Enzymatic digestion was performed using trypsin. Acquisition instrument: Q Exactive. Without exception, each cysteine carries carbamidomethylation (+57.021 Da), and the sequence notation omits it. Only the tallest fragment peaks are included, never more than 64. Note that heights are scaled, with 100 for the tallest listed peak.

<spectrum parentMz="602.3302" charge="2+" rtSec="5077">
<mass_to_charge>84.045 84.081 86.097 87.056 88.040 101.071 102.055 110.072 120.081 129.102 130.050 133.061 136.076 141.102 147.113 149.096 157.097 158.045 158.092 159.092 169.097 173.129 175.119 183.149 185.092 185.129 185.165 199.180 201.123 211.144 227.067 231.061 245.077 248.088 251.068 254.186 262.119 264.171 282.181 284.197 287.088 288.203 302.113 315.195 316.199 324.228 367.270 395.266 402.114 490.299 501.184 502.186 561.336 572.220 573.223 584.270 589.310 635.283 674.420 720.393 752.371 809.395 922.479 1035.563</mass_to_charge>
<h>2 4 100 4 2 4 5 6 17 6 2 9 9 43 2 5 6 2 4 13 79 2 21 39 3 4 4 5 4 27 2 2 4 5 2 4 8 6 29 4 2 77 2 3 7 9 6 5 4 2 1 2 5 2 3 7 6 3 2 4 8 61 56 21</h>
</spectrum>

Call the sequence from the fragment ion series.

Neutral precursor mass: 1202.646 Da, from m/z 602.3302 at charge 2+.

The y series is read from the C-terminus and starts from water plus a proton (19.018):
y1 175.119: +156.101 = R
y2 288.203: +113.084 = L/I
y4 589.310: +301.107 = perhaps D + W (order unknown)
y5 752.371: +163.061 = Y
y6 809.395: +57.024 = G
y7 922.479: +113.084 = L/I
y8 1035.563: +113.084 = L/I
Delta mass, final y ion to intact peptide (MH+): 168.09 = perhaps A + P (order unknown)

b ladder, read from the N-terminal end, beginning with a proton (1.007):
b2 169.097: +168.090 = perhaps A + P (order unknown)
b3 282.181: +113.084 = L/I
b4 395.266: +113.085 = L/I

What the steps support is (168.090 Da)LLGY(301.107 Da)LR; they leave the rest open. L is written for L/I.

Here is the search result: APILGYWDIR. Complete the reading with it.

Gap 168.090 -> AP (168.090)
Gap 301.107 -> WD (301.106)
Peptide mass: 1202.645 Da (calculated).

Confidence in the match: 99%
Fragment annotation: 86.10 = imm(L/I); 88.04 = imm(D); 136.08 = imm(Y); 141.10 = a2; 158.09 = y1-NH3; 159.09 = imm(W); 169.10 = b2; 175.12 = y1; 183.15 = internal-PI-CO; 211.14 = internal-PI; 254.19 = a3; 264.17 = b3-H2O; 282.18 = b3; 284.20 = internal-ILG; 288.20 = y2; 302.11 = internal-WD; 324.23 = internal-PIL; 367.27 = a4; 395.27 = b4; 589.31 = y4; 752.37 = y5; 809.40 = y6; 922.48 = y7; 1035.56 = y8